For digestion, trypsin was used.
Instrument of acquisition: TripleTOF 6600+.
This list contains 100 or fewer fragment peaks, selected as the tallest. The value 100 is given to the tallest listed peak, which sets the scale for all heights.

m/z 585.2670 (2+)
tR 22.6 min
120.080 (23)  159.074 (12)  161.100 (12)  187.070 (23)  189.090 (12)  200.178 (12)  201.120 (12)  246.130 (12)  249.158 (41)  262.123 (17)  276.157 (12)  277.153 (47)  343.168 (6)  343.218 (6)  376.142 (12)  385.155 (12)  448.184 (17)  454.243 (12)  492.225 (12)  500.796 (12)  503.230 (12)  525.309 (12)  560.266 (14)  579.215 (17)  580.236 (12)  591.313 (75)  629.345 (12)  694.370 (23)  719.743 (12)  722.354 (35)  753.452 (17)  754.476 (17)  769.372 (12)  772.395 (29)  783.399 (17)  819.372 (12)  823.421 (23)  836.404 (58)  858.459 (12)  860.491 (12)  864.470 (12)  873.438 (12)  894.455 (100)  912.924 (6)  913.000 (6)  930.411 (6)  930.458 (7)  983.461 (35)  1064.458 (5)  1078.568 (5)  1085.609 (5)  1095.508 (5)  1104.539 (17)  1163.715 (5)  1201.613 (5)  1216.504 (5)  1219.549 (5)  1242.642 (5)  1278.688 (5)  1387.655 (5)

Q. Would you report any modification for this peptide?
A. No reportable modification.

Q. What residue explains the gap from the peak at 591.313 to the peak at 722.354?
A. The interval measures 131.041 and matches methionine (M), residue mass 131.040.

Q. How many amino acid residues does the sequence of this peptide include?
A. 10 amino acid residues.

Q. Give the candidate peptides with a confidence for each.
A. GEFNMPAFEK
Assignment confidence: firm, 99%

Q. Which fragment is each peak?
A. 120.08 imm F, 159.07 a_2, 187.07 b_2, 276.16 y_2, 448.18 b_4, 579.22 b_5, 591.31 y_5, 722.35 y_6, 819.37 y_7-17, 836.40 y_7, 983.46 y_8

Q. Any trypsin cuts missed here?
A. No missed sites.

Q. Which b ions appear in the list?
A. b2, b4 and b5.

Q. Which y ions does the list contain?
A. y2, y5, y6, y7 and y8.